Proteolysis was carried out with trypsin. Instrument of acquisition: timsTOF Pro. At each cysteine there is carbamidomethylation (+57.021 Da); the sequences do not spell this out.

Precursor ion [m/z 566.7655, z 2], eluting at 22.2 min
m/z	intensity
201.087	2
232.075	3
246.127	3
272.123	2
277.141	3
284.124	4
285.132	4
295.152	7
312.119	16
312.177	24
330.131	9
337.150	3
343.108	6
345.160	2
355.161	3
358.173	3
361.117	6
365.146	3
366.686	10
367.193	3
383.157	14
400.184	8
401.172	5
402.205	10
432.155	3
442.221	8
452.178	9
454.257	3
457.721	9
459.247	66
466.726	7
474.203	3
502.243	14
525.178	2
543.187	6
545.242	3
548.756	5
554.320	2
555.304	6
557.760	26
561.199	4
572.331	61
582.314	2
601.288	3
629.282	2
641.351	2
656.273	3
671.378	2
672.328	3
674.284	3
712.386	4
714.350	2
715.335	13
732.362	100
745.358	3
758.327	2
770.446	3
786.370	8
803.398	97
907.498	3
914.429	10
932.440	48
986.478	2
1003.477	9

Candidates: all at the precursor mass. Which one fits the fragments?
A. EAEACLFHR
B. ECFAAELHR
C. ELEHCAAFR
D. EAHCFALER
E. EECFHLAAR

A, EAEACLFHR.

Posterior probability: 99%
Identified fragments:
y2: 312.177
y3: 459.247
y4: 572.331
y5: 732.362
y5(2+): 366.686
y6: 803.398
y6(2+): 402.205
y7: 932.440
y7(2+): 466.726
y8: 1003.477
y8(2+): 502.243
b2: 201.087
b3: 330.131
b4: 401.172
b5: 561.199
b6: 674.284
y2-17: 295.152
y3-17: 442.221
y4-18: 554.320
y4-17: 555.304
y5-17: 715.335
y5-17(2+): 358.173
y6-17: 786.370
y7-18: 914.429
y7-18(2+): 457.721
b3-18: 312.119
b4-18: 383.157
b5-18: 543.187
b6-18: 656.273
parent-18(2+): 557.760
int AC: 232.075
int AEA: 272.123
int EAC-18: 343.108
int ACL: 345.160
int EAC: 361.117
int AEAC: 432.155
int EACL: 474.203